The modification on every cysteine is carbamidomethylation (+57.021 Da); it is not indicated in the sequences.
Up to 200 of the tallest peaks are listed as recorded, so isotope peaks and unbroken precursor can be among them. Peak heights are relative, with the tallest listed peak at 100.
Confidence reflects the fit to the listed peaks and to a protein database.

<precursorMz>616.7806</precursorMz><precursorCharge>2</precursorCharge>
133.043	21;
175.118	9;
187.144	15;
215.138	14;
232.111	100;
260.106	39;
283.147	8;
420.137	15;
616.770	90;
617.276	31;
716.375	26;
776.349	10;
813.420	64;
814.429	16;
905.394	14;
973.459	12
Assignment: CVCPPQWTGK
Confidence: probable
Other candidates: none found
Formula: C53H81N15O15S2
Calculated mass: 1231.5478 Da
Backbone bonds with an ion: 3 of 9
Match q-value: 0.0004
From protein: Delta-like protein (JAG1, A0A8C0NXU1)
Assigned peaks: 133.04 -> a1 | 232.11 -> a2 | 260.11 -> b2 | 420.14 -> b3 | 716.38 -> y6 | 813.42 -> y7 | 814.43 -> y7 M+1 | 973.46 -> y8

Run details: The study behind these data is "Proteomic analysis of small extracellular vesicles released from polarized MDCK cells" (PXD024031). Sample origin: Canis lupus familiaris. Sample conditions: strain: MDCK; material: small extracellular vesicles (100,000 g pellet) from conditioned medium; medium: culture medium without fetal bovine serum. Enzyme: trypsin. MS/MS acquired on Q Exactive.